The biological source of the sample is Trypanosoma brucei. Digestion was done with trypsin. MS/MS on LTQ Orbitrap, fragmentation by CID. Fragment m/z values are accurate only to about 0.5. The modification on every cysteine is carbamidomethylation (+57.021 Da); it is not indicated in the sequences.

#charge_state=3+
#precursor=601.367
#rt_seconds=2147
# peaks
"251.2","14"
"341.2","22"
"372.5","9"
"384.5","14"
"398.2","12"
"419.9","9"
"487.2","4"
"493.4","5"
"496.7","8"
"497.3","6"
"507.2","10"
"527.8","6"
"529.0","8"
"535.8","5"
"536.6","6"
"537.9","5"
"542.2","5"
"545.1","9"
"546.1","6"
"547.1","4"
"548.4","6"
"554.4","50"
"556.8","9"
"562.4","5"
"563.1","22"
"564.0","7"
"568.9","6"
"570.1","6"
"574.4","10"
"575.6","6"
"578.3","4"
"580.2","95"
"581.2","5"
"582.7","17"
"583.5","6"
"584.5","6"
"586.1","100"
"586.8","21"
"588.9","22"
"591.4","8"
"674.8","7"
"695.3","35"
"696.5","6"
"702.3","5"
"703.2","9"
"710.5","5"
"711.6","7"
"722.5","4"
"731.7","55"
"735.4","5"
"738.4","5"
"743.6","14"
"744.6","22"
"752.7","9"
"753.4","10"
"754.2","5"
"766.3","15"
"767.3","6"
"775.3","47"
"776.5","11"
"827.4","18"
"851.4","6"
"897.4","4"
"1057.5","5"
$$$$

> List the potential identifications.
{"AGKDPLIPISVTIVGPPK": "confident, 99%"}

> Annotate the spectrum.
341.2 is y3; 398.2 is y4; 711.6 is y7; 897.4 is y9; 554.4 is y11^2; 695.3 is b7; 703.2 is b14^2; 731.7 is b15^2; 496.7 is b10^2 or y10-H2O^2; 696.5 is b7+i